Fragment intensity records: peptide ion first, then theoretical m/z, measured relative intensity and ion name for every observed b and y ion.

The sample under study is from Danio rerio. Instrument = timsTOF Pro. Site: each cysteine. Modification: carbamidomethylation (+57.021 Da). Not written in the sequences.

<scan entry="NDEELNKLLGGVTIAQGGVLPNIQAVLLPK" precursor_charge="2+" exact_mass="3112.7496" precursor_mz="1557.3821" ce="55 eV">
<mz>357.250 470.334 488.162 569.402 601.246 640.439 768.498 843.384 956.468 1069.552 1092.678 1126.574</mz>
<height>77 58 26 100 21 26 67 28 42 21 79 44</height>
<assignment>"y3+" "y4+" "b4+" "y5+" "b5+" "y6+" "y7+" "b7+" "b8+" "b9+" "y10+" "b10+"</assignment>
</scan>

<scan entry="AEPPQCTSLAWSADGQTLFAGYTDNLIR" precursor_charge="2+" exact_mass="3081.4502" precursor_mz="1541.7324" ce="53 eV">
<mz>288.203 401.287 515.330 630.357 683.282 731.405 1022.527 1055.483 1169.595 1241.562</mz>
<height>19 21 100 38 73 40 30 68 35 14</height>
<assignment>"y2+" "y3+" "y4+" "y5+" "b6+" "y6+" "y9+" "b10+" "y10+" "b11+"</assignment>
</scan>

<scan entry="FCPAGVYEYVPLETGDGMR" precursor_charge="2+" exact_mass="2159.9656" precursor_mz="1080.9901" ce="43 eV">
<mz>308.106 363.181 405.159 476.196 478.208 533.218 535.229 632.286 636.277 765.320 795.349 924.392 975.456 1074.525 1087.455 1186.524 1237.588 1366.631</mz>
<height>79 56 23 74 10 39 31 100 17 38 25 13 76 82 10 10 68 11</height>
<assignment>"b2+" "y3+" "b3+" "b4+" "y4+" "b5+" "y5+" "b6+" "y6+" "y7+" "b7+" "b8+" "y9+" "y10+" "b9+" "b10+" "y11+" "y12+"</assignment>
</scan>

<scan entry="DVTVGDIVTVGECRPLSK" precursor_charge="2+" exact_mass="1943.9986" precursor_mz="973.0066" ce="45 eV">
<mz>316.150 347.229 415.219 444.282 472.240 587.267 600.383 700.351 760.413 799.420 900.467 946.477 1045.546 1146.594 1245.662 1473.773</mz>
<height>63 12 45 38 81 17 15 97 14 12 63 100 28 29 12 12</height>
<assignment>"b3+" "y3+" "b4+" "y4+" "b5+" "b6+" "y5+" "b7+" "y6+" "b8+" "b9+" "y8+" "y9+" "y10+" "y11+" "y13+"</assignment>
</scan>

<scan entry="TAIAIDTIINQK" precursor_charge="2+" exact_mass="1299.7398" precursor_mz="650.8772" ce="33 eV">
<mz>275.171 286.176 357.213 389.214 470.297 502.298 585.324 615.382 686.372 716.430 799.456 831.457 912.540 944.541 1015.578 1128.662 1199.699</mz>
<height>40 54 70 100 17 28 17 45 9 43 16 45 9 64 42 11 16</height>
<assignment>"y2+" "b3+" "b4+" "y3+" "b5+" "y4+" "b6+" "y5+" "b7+" "y6+" "b8+" "y7+" "b9+" "y8+" "y9+" "y10+" "y11+"</assignment>
</scan>

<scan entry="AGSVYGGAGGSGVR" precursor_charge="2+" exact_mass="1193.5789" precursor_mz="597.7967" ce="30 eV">
<mz>216.098 274.187 315.166 331.209 418.241 475.262 478.230 532.284 535.251 592.273 603.321 660.342 663.310 717.364 720.331 777.353 864.385 880.427 979.496 1020.474 1066.528 1123.549</mz>
<height>2 1 7 1 2 5 4 21 2 1 9 24 1 100 1 1 1 81 4 1 1 1</height>
<assignment>"b3+" "y2+" "b4+" "y3+" "y4+" "y5+" "b5+" "y6+" "b6+" "b7+" "y7+" "y8+" "b8+" "y9+" "b9+" "b10+" "b11+" "y10+" "y11+" "b13+" "y12+" "y13+"</assignment>
</scan>

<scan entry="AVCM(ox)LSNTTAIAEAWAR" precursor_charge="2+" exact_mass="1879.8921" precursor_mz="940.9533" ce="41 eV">
<mz>246.156 331.143 432.235 478.179 503.272 591.263 632.315 678.295 703.352 792.338 816.436 887.473 893.386 988.521 1065.470 1089.569 1178.554 1203.612 1249.592 1290.644</mz>
<height>83 100 60 53 36 45 57 55 25 38 41 10 26 74 23 23 65 24 11 38</height>
<assignment>"y2+" "b3+" "y3+" "b4+" "y4+" "b5+" "y5+" "b6+" "y6+" "b7+" "y7+" "y8+" "b8+" "y9+" "b10+" "y10+" "b11+" "y11+" "b12+" "y12+"</assignment>
</scan>

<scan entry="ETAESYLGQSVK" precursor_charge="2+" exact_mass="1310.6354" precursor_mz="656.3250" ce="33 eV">
<mz>246.181 302.135 333.213 431.177 461.272 518.209 518.293 631.377 681.273 794.441 881.473 1010.515 1081.552</mz>
<height>37 55 50 37 33 41 100 55 30 44 55 24 16</height>
<assignment>"y2+" "b3+" "y3+" "b4+" "y4+" "b5+" "y5+" "y6+" "b6+" "y7+" "y8+" "y9+" "y10+"</assignment>
</scan>

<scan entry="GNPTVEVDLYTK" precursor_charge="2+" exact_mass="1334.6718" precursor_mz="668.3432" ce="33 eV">
<mz>248.160 370.172 411.224 469.241 524.308 598.283 639.335 697.352 738.403 812.378 867.446 925.463 966.514 1067.562 1164.615</mz>
<height>18 25 57 29 37 12 86 9 44 14 100 19 55 31 16</height>
<assignment>"y2+" "b4+" "y3+" "b5+" "y4+" "b6+" "y5+" "b7+" "y6+" "b8+" "y7+" "b9+" "y8+" "y9+" "y10+"</assignment>
</scan>